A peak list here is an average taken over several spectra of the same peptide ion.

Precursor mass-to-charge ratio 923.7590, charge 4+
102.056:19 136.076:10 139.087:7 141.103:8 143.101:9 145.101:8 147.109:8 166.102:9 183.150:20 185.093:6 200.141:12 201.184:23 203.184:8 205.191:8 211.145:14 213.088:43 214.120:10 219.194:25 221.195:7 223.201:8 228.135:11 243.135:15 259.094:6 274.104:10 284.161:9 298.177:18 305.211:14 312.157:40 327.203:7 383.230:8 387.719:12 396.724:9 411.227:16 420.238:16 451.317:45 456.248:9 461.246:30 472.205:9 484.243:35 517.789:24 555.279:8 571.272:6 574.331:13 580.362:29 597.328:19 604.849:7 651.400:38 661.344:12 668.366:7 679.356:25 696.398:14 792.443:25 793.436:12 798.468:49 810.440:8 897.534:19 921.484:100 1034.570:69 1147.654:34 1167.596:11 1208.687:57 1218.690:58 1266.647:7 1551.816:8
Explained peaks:
102.056: Imm-E
183.150: int. PL-CO
185.093: int. PD-CO
200.141: int. NI-CO
211.145: int. PL
213.088: int. PD
214.120: int. VN
228.135: int. NI
243.135: int. IE
274.104: int. SGE
298.177: int. PLS
305.211: intact tag
312.157: int. DVP
327.203: int. IVN
411.227: int. VPDV
420.238: b1
451.317: y1
456.248: int. EIVN
461.246: int. DVVF
472.205: int. NIED
484.243: int. PLSGE
580.362: y2
597.328: int. PLSGEI
604.849: y8^2
651.400: y3
661.344: b4-H2O
679.356: b4
792.443: b5
793.436: b5 M+1
798.468: y4
897.534: y5
921.484: b6
1034.570: b7
1147.654: b8
1208.687: y8
1218.690: b9
1551.816: y11
First choice: (itraq8)-DTGTIEIIAPLSGEIVNIEDVPDVVFAEK(itraq8)
Confidence in the match: 99%
Molecular formula: C152[13C]14H271N37[15N]2O54
Explained intensity: 77%
Protein: PTS system glucose-specific EIIA component (crr, P69783)
Order not shown by the fragments: T2-T4, P10-I18, E19-V21, P22-V24

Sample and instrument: The sample was obtained from Escherichia coli. Method used for fragmentation: HCD.